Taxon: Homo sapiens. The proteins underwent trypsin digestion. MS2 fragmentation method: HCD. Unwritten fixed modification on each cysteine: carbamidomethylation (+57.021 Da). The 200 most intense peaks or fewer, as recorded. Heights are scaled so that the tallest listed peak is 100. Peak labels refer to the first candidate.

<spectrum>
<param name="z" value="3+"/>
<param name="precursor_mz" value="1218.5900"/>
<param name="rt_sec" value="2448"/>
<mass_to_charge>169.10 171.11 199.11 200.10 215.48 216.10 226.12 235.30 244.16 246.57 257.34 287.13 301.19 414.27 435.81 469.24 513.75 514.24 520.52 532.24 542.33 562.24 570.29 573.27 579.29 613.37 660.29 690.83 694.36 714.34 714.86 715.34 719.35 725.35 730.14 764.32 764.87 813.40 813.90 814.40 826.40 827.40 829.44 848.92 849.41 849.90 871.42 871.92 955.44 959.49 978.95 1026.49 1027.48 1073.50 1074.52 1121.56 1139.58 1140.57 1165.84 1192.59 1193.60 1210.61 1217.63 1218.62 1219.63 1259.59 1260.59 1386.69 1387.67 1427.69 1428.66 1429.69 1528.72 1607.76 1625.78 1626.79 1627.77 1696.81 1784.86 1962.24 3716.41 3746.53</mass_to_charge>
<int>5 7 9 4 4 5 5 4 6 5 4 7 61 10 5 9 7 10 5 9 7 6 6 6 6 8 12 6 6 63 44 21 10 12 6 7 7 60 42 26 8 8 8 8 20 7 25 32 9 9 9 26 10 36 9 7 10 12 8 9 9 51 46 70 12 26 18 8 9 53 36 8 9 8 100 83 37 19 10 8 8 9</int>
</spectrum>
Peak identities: {"1625.78": "y15+", "1626.79": "y15+ M+1", "714.34": "y13++", "301.19": "y3+", "813.40": "y15++", "1427.69": "y13+", "1210.61": "b12+", "813.90": "y15++ M+1", "1073.50": "y10+", "1259.59": "y11+", "1026.49": "b10+", "814.40": "y15++ M+2", "849.41": "y16++ M+1", "1696.81": "y16+", "1260.59": "y11+ M+1", "725.35": "b7+", "1140.57": "b11+ M+1", "1139.58": "b11+", "414.27": "y4+", "1027.48": "b10+ M+1", "1193.60": "b12-NH3+", "1192.59": "b12-H2O+", "955.44": "b9+", "469.24": "b5+", "1528.72": "y14+", "199.11": "b2+", "826.40": "b8+", "827.40": "b8+ M+1", "829.44": "y8+", "613.37": "y6+", "848.92": "y16++", "1607.76": "y15-H2O+", "764.87": "y14++", "1121.56": "b11-H2O+", "542.33": "y5+", "287.13": "int SQA", "171.11": "a2+", "579.29": "b6-H2O+", "244.16": "y2+", "169.10": "int AP", "226.12": "int PQ", "216.10": "int SQ", "200.10": "int QA"}
Interpretation: TPQAAQQTEALASTGSQAQSAPTPAWDEDTAQIGPK isolated at M+1
Posterior probability: 0.90
Could also be: nothing close
Modified residues: none
Molecular formula: C154H242N44O59
Calculated monoisotopic mass: 3651.7289 Da
Intensity explained: 62%
Cleavages seen: 20 of 35
Source protein: Zinc finger protein 692 (ZNF692, Q9BU19)
Protein positions: 282-317
Protein's organism: Homo sapiens
Precursor neutral mass: 3652.748 Da (M+1 peak)
Stretches of unproven order: T1-P2, Q3-A5, S13-S20, P24-A25, D27-E28, D29-T30, P35-K36